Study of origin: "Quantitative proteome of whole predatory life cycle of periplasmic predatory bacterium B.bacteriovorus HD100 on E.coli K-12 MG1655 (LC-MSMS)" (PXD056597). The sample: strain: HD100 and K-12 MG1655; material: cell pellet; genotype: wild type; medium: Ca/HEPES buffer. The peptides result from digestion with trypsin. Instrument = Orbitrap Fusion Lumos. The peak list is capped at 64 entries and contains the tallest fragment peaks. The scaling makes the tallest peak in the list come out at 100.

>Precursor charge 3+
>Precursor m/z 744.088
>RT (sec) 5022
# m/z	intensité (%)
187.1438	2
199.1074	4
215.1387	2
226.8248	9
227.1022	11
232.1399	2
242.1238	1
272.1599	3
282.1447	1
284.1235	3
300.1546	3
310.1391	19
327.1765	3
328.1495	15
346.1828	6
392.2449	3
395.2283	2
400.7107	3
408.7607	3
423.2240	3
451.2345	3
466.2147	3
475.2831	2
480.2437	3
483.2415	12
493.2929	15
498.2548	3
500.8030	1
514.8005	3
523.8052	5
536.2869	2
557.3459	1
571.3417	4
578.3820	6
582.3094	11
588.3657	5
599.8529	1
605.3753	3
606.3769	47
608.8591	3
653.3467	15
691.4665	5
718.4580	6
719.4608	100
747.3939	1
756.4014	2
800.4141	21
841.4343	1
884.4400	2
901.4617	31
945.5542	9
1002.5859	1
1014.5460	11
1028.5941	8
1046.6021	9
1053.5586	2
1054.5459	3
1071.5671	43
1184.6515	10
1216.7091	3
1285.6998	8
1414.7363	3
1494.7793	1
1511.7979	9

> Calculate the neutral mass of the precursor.
It comes to 2229.242 Da, via (m/z − 1.00728) × 3.

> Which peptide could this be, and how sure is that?
(tmtpro)-STILPETIGLTFAVHNGR
Confidence: almost certain, 99%
Other candidates: none found

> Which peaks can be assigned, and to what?
187.1438 internal TI-CO; 199.1074 internal PE-CO; 215.1387 internal TI; 227.1022 internal PE; 232.1399 y2; 242.1238 y4++; 272.1599 internal TIG; 310.1391 internal PET-H2O; 327.1765 y6++; 328.1495 internal PET; 346.1828 y3; 392.2449 b1; 400.7107 y7++; 451.2345 y8++; 466.2147 y4-NH3; 475.2831 b2-H2O; 483.2415 y4; 493.2929 b2; 498.2548 internal PETIG; 536.2869 y10++; 578.3820 a3; 582.3094 y5; 588.3657 b3-H2O; 606.3769 b3; 653.3467 y6; 691.4665 a4; 719.4608 b4; 747.3939 y14-H2O++; 756.4014 y14++; 800.4141 y7; 884.4400 y8-NH3; 901.4617 y8; 945.5542 b6; 1014.5460 y9; 1028.5941 b7-H2O; 1046.6021 b7; 1053.5586 y10-H2O; 1054.5459 y10-NH3; 1071.5671 y10; 1184.6515 y11; 1216.7091 b9; 1285.6998 y12; 1414.7363 y13; 1494.7793 y14-NH3; 1511.7979 y14

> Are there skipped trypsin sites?
The peptide contains none.

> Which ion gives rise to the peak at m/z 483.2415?
Peak m/z 483.2415 -> y4: the last 4 residues (HNGR), charge 1+.